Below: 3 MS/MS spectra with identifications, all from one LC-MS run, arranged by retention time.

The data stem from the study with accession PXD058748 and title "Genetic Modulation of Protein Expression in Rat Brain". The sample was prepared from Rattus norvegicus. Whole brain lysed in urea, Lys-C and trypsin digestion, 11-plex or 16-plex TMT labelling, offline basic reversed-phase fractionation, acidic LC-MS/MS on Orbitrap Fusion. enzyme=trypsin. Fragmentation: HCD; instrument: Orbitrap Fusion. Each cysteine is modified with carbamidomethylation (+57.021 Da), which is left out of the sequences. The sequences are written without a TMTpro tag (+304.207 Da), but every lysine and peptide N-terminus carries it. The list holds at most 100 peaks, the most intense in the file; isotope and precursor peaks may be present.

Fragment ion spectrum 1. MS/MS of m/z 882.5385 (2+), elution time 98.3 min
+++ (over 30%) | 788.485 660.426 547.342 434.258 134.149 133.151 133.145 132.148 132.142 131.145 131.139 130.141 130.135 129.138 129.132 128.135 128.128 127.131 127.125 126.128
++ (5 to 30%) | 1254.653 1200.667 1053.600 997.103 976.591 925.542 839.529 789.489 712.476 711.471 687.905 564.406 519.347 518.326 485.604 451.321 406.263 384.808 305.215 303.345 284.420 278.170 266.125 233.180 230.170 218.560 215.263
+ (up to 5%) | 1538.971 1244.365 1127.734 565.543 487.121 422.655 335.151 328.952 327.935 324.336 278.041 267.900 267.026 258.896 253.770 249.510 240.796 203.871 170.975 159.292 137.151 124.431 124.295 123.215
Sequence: ELLQHQFLK
How sure: secure
Runners-up: n/a
Mods: only the fixed ones | Chemical formula: C70[13C]14H136N16[15N]4O20 | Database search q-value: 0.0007 | Precursor neutral mass: 1763.062 Da
Matched peaks: {"126.128": "reporter", "127.125": "reporter", "127.131": "reporter", "128.128": "reporter", "128.135": "reporter", "129.132": "reporter", "129.138": "reporter", "130.135": "reporter", "130.141": "reporter", "131.139": "reporter", "131.145": "reporter", "132.142": "reporter", "132.148": "reporter", "133.145": "reporter", "133.151": "reporter", "134.149": "reporter", "266.125": "internal QH", "305.215": "cleaved tag", "406.263": "a1", "434.258": "b1", "451.321": "y1", "519.347": "a2", "547.342": "b2", "564.406": "y2", "660.426": "b3", "711.471": "y3", "712.476": "y3 isotope", "788.485": "b4", "789.489": "b4 isotope", "839.529": "y4", "925.542": "b5", "976.591": "y5", "1053.600": "b6", "1200.667": "b7"}

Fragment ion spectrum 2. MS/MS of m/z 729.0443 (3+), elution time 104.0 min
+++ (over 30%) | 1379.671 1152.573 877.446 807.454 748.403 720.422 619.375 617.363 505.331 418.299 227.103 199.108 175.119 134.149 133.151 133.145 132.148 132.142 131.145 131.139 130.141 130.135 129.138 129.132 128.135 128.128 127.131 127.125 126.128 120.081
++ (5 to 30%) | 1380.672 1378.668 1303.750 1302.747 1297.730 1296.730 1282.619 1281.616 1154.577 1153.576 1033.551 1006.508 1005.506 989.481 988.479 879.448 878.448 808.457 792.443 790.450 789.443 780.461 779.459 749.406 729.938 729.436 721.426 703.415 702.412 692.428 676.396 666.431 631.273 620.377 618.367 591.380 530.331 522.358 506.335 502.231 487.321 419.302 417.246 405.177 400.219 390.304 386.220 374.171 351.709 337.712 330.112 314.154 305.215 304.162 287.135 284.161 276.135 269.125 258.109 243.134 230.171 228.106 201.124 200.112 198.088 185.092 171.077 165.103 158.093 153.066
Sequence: LSNTSPEFQEMSLLER
How sure: secure
Runners-up: n/a
Mods: only the fixed ones | Chemical formula: C88[13C]7H154N22[15N]2O32S | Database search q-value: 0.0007 | Precursor neutral mass: 2184.111 Da
Matched peaks: {"120.081": "Imm-F", "126.128": "reporter", "127.125": "reporter", "127.131": "reporter", "128.128": "reporter", "128.135": "reporter", "129.132": "reporter", "129.138": "reporter", "130.135": "reporter", "130.141": "reporter", "131.139": "reporter", "131.145": "reporter", "132.142": "reporter", "132.148": "reporter", "133.145": "reporter", "133.151": "reporter", "134.149": "reporter", "158.093": "y1-NH3", "175.119": "y1", "185.092": "internal SP", "199.108": "internal PE-CO", "200.112": "internal PE-CO isotope", "201.124": "internal SL", "227.103": "internal PE", "228.106": "internal PE isotope", "243.134": "internal LE", "258.109": "internal QE", "276.135": "internal FQ", "287.135": "y2-NH3", "304.162": "y2", "305.215": "cleaved tag", "374.171": "internal PEF", "390.304": "a1", "400.219": "y3-NH3", "405.177": "internal EFQ", "417.246": "y3", "418.299": "b1", "419.302": "b1 isotope", "487.321": "b2-H2O", "502.231": "internal PEFQ", "505.331": "b2", "506.335": "b2 isotope", "530.331": "y4", "591.380": "a3", "617.363": "y5", "618.367": "y5 isotope", "619.375": "b3", "620.377": "b3 isotope", "631.273": "internal PEFQE", "692.428": "a4", "702.412": "b4-H2O", "703.415": "b4-H2O isotope", "720.422": "b4", "721.426": "b4 isotope", "748.403": "y6", "749.406": "y6 isotope", "779.459": "a5", "780.461": "a5 isotope", "789.443": "b5-H2O", "790.450": "b5-H2O isotope", "807.454": "b5", "808.457": "b5 isotope", "877.446": "y7", "878.448": "y7 isotope", "879.448": "y7 2nd isotope", "988.479": "y8-NH3", "989.481": "y8-NH3 isotope", "1005.506": "y8", "1006.508": "y8 isotope", "1033.551": "b7", "1152.573": "y9", "1153.576": "y9 isotope", "1154.577": "y9 2nd isotope", "1281.616": "y10", "1282.619": "y10 isotope", "1378.668": "y11", "1379.671": "y11 isotope", "1380.672": "y11 2nd isotope"}

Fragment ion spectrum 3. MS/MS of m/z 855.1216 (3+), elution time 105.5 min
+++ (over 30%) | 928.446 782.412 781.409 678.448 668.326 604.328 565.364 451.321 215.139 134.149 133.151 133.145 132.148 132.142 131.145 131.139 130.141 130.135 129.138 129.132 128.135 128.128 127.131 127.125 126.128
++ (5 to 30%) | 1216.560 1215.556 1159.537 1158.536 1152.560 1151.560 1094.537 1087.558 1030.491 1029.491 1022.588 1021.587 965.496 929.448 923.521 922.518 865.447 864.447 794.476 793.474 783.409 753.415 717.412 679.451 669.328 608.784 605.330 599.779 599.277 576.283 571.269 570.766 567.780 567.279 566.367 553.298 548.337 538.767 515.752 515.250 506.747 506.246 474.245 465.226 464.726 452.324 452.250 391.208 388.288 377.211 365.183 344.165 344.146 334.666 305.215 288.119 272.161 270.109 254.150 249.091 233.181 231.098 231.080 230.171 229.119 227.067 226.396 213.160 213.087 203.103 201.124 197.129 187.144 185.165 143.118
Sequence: M(+15.99)TDIM(+15.99)TEGITIVEDINK
How sure: secure
Runners-up: n/a
Mods: oxidation on M1 and oxidation on M5 | Chemical formula: C97[13C]14H189N21[15N]4O38S2 | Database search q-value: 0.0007 | Precursor neutral mass: 2562.343 Da
Matched peaks: {"126.128": "reporter", "127.125": "reporter", "127.131": "reporter", "128.128": "reporter", "128.135": "reporter", "129.132": "reporter", "129.138": "reporter", "130.135": "reporter", "130.141": "reporter", "131.139": "reporter", "131.145": "reporter", "132.142": "reporter", "132.148": "reporter", "133.145": "reporter", "133.151": "reporter", "134.149": "reporter", "185.165": "internal IV-CO", "187.144": "internal IT-CO", "197.129": "internal IT-H2O", "201.124": "internal DI-CO", "203.103": "internal TE-CO", "213.087": "internal TE-H2O", "213.160": "internal IV", "215.139": "internal IT", "229.119": "internal DI", "231.080": "internal M(+15.99)T-H2O", "231.098": "internal TE", "249.091": "internal M(+15.99)T", "254.150": "internal GIT-H2O", "270.109": "internal TEG-H2O", "272.161": "internal GIT", "288.119": "internal TEG", "305.215": "cleaved tag", "344.146": "internal VED", "451.321": "y1", "452.250": "b1", "452.324": "y1 isotope", "548.337": "y2-NH3", "553.298": "b2", "565.364": "y2", "566.367": "y2 isotope", "604.328": "b3-CH4SO", "605.330": "b3-CH4SO isotope", "668.326": "b3", "669.328": "b3 isotope", "678.448": "y3", "679.451": "y3 isotope", "717.412": "b4-CH4SO", "753.415": "a4", "781.409": "b4", "782.412": "b4 isotope", "783.409": "b4 2nd isotope", "793.474": "y4", "794.476": "y4 isotope", "864.447": "b5-CH4SO", "865.447": "b5-CH4SO isotope", "922.518": "y5", "923.521": "y5 isotope", "928.446": "b5", "929.448": "b5 isotope", "965.496": "b6-CH4SO", "1021.587": "y6", "1022.588": "y6 isotope", "1029.491": "b6", "1030.491": "b6 isotope", "1094.537": "b7-CH4SO", "1151.560": "b8-CH4SO", "1152.560": "b8-CH4SO isotope", "1158.536": "b7", "1159.537": "b7 isotope", "1215.556": "b8", "1216.560": "b8 isotope"}